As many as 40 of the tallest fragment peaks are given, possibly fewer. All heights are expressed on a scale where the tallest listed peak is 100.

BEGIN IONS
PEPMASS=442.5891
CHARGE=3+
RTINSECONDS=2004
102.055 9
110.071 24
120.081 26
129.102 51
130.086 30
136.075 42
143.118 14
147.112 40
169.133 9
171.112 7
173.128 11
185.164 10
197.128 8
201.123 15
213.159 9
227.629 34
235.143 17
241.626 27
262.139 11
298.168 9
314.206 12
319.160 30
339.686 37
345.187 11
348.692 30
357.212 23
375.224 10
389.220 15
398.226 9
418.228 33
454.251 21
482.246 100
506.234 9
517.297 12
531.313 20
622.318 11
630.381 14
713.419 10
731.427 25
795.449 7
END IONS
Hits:
- RTSHITVIVGDK - confident
PTMs: none
Elemental formula: C57H100N18O18
Explained intensity: 75%
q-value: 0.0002
Observed mass: 1324.745 Da
Marked peaks: 482.246: b4+, 129.102: y1-H2O+, 147.112: y1+, 339.686: b6-H2O++, 418.228: y4+, 319.160: y3+, 348.692: b6++, 130.086: y1-NH3+, 241.626: b4++, 731.427: y7+, 110.071: imm. H, 357.212: y7-H2O++, 454.251: a4+, 531.313: y5+, 389.220: b7-H2O++, 201.123: int. TV, 630.381: y6+, 314.206: int. ITV, 173.128: int. TV-CO, 345.187: b3+, 262.139: y2+, 185.164: int. VI-CO, 713.419: y7-H2O+, 298.168: b5++, 213.159: int. VI, 398.226: b7++, 795.449: b7+

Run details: Experimental condition: organism: Homo sapiens; material: dental calculus (archaeological). The proteins were cleaved with trypsin. Which instrument and fragmentation? Q Exactive Plus and HCD.